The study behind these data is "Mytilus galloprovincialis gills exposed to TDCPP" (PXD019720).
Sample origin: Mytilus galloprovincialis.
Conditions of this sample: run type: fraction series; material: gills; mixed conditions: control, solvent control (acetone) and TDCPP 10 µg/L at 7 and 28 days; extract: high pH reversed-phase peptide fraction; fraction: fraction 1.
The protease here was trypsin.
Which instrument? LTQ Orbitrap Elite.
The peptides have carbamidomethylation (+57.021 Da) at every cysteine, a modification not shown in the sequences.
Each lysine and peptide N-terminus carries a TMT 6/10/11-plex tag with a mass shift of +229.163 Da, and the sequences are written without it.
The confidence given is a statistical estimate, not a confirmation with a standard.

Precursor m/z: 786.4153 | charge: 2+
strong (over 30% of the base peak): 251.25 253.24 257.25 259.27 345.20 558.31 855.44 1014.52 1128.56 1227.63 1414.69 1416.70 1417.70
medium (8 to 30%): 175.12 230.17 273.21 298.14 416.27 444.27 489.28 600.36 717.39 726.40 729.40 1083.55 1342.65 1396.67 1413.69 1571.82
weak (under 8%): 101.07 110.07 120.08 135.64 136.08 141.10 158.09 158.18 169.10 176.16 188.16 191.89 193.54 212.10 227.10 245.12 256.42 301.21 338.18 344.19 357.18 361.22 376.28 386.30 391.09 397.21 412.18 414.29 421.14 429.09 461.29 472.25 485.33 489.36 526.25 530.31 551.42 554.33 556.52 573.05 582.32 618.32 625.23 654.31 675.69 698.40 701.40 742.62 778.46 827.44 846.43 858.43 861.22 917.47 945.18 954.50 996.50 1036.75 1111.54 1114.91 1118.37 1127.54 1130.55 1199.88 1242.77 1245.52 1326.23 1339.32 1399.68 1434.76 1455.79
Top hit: DVNPAEVEQVSR
Conf.: 0.99
Intensity explained: 45% | Bonds covered: 10 of 11 | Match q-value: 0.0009 | Protein's organism: Mytilus galloprovincialis | Precursor neutral mass: 1570.816 Da
What each peak is: immonium Q (101.07), y1-NH3 (158.09), y1 (175.12), intact tag (230.17), y2-NH3 (245.12), internal PAE (298.14), y3-NH3 (344.19), b1 (345.20), internal VEQ (357.18), y3 (361.22), internal PAEV (397.21), internal NPAE (412.18), a2 (416.27), b2 (444.27), y4-NH3 (472.25), y4 (489.28), internal PAEVE (526.25), a3 (530.31), b3 (558.31), y5 (618.32), internal PAEVEQ (654.31), a5 (698.40), y6 (717.39), b5 (726.40), a6 (827.44), y7 (846.43), b6 (855.44), y8 (917.47), b7 (954.50), y9-H2O (996.50), y9 (1014.52), b8 (1083.55), y10-NH3 (1111.54), y10 (1128.56), y11 (1227.63), parent (1571.82)